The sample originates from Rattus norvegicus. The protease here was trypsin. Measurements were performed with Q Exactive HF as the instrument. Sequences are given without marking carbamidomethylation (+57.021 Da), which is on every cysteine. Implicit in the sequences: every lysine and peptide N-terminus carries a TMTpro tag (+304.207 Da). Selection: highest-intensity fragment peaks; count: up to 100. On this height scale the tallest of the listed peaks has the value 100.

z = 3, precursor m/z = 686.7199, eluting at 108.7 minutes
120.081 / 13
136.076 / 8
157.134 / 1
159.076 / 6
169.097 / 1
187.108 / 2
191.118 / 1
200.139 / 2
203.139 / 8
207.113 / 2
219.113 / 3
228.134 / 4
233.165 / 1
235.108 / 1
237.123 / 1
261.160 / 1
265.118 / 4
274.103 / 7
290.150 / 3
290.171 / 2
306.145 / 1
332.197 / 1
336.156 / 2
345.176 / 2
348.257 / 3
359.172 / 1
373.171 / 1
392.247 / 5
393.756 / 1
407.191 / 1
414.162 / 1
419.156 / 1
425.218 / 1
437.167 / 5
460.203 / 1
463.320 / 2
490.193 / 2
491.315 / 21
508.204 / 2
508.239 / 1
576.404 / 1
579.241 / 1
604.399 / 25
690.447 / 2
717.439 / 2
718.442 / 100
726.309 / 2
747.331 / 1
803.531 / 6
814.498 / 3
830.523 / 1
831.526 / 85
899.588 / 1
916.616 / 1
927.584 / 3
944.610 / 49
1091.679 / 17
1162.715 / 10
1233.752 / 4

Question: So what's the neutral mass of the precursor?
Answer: The neutral mass is 2057.138 Da, from (m/z − 1.00728) × 3.

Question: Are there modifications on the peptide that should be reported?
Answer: The answer is no.

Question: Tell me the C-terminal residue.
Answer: L/I, that is, leucine or isoleucine.

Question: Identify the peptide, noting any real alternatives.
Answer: SVINLLFAAYTGDVSAL (prob. 0.99)

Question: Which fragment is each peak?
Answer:
- 203.14: y2+
- 290.17: y3+
- 392.25: b1+
- 491.32: b2+
- 604.40: b3+
- 718.44: b4+
- 831.53: b5+
- 944.61: b6+
- 1091.68: b7+
- 1162.72: b8+
- 1233.75: b9+
- 814.50: b5-NH3+
- 927.58: b6-NH3+
- 463.32: a2+
- 576.40: a3+
- 690.45: a4+
- 803.53: a5+
- 916.62: a6+
- 159.08: internal TG
- 169.10: internal VS-H2O
- 187.11: internal VS
- 191.12: internal FA-CO
- 200.14: internal IN-CO
- 207.11: internal AY-CO
- 219.11: internal FA
- 228.13: internal IN
- 233.17: internal LF-CO
- 235.11: internal AY
- 237.12: internal YT-CO
- 261.16: internal LF
- 265.12: internal YT
- 274.10: internal TGD
- 290.15: internal FAA
- 306.15: internal AAY
- 332.20: internal LFA
- 336.16: internal AYT
- 373.17: internal TGDV
- 407.19: internal AAYT
- 437.17: internal YTGD
- 120.08: imm F
- 136.08: imm Y